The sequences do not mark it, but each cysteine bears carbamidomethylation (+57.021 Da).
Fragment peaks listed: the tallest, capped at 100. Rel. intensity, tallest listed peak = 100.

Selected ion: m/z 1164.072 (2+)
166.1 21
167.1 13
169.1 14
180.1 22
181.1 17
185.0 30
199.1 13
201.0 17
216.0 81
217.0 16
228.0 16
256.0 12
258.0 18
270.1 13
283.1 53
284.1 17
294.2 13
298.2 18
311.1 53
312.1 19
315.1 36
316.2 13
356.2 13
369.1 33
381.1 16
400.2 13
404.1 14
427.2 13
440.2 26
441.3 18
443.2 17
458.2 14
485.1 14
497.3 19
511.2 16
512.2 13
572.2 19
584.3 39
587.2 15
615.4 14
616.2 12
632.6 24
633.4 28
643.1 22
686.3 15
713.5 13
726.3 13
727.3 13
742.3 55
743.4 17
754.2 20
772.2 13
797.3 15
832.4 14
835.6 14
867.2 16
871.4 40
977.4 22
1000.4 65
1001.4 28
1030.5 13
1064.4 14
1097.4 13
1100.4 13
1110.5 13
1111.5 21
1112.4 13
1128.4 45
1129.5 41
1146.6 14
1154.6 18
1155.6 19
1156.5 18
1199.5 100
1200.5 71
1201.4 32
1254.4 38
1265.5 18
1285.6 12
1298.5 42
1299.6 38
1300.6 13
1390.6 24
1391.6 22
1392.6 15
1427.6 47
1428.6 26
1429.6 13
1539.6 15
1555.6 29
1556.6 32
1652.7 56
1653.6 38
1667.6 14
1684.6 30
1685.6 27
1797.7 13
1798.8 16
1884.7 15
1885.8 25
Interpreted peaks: 185.0 y1, 298.2 y2, 369.1 y3, 497.3 y4, 584.3 y5, 742.3 y7, 871.4 y8, 1000.4 y9, 1128.4 y10, 1199.5 y11, 1298.5 y12, 1427.6 y13, 1555.6 y14, 1684.6 y15, 1797.7 y16, 1884.7 y17, 216.0 b2, 315.1 b3, 443.2 b4, 772.2 b7, 754.2 b7-H2O, 615.4 a6, 1100.4 a10, 1110.5 b10-H2O or y10-H2O, 743.4 y7 M+1, 1129.5 y10 M+1, 1200.5 y11 M+1, 1299.6 y12 M+1, 1428.6 y13 M+1, 1556.6 y14 M+1, 1685.6 y15 M+1, 1798.8 y16 M+1
Leading candidate: SQVQSLEQEVAQEEGTSQALR[+10.0083] (very high)
Modified residues: a heavy SILAC label on R21 | Elemental formula: C88[13C]6H157N25[15N]4O39 | Matched intensity: 46% | Cleavages seen: 18 of 20 | Species: Homo sapiens | Precursor neutral mass: 2326.129 Da

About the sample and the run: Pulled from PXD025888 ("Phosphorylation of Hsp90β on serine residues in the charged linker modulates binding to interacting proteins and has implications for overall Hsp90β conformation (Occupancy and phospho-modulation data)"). The biological source of the sample is Homo sapiens. Source instrument: Orbitrap Fusion. Fragment tolerance: 0.5 m/z.